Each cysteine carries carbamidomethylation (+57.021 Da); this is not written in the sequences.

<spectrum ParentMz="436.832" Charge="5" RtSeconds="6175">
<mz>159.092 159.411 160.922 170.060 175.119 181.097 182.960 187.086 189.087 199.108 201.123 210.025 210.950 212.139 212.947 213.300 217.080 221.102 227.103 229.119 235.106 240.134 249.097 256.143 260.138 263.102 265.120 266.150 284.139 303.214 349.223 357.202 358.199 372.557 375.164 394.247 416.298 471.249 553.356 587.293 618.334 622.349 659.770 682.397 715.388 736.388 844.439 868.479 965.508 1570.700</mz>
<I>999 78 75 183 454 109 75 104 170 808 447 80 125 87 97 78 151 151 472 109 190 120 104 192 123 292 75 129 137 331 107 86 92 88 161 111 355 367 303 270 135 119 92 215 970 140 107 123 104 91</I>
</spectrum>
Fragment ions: y2 +RK 303.21 | y4 +WE 618.33 | y5 +P 715.39 | y5^2+ 358.20 | y6 +E 844.44 | b2 +DL 229.12 | b4 +KN 471.25 | a2 201.12 | internal PPA 266.15 | internal KPPA 394.25 | imm W 159.09
Possible peptides:
* DLKNPMKPPAFPEPWERK [very likely]
Mods: none
Chemical formula: C101H154N26O26S
Bonds covered: 6 of 17
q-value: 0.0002
Observed mass: 2179.124 Da
Stretches of unproven order: D1-L2, K3-N4, P5-P12, W15-E16, R17-K18

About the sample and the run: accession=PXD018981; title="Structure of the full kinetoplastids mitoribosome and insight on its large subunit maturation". The study covers Leishmania tarentolae and Trypanosoma cruzi cruzi. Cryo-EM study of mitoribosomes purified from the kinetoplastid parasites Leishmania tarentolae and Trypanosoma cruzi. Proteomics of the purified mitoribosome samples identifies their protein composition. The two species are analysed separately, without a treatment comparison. Enzymatic digestion was performed using trypsin. Which instrument? Q Exactive.